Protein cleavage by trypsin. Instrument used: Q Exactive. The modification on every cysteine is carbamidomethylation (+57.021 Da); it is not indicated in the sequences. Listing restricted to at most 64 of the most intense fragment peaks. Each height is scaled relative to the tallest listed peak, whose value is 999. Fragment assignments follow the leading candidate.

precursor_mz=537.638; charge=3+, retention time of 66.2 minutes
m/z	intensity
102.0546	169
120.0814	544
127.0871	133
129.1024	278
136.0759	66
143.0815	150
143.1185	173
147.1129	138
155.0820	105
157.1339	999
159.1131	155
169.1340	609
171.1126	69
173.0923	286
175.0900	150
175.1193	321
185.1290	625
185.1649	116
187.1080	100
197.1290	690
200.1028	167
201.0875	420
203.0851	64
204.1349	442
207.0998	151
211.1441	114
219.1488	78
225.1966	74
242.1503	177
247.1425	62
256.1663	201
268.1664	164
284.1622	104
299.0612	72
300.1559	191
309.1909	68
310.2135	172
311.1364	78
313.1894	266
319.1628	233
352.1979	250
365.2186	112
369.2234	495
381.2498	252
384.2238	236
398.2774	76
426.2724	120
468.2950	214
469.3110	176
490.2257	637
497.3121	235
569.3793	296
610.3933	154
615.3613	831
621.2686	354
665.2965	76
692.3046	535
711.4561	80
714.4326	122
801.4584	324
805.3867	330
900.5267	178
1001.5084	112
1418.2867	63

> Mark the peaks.
a2+	157.1339
y5+	490.2257
b2+	185.1290
y7+	692.3046
y2+	204.1349
y6+	621.2686
y8+	805.3867
y1-H2O+	129.1024
internal LAAG	313.1894
internal GILP	381.2498
b5+	384.2238
b6+	497.3121
y3+	319.1628
b3+	256.1663
internal AGI	242.1503
a6+	469.3110
internal LPV	310.2135
internal AAG	200.1028
b7+	610.3933
y1+	147.1129
y10+	1001.5084
y2-NH3+	187.1080
y6++	311.1364
b4-H2O+	309.1909

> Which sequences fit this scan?
ALAAGILPVIAMGNDGK
Estimated confidence: 99%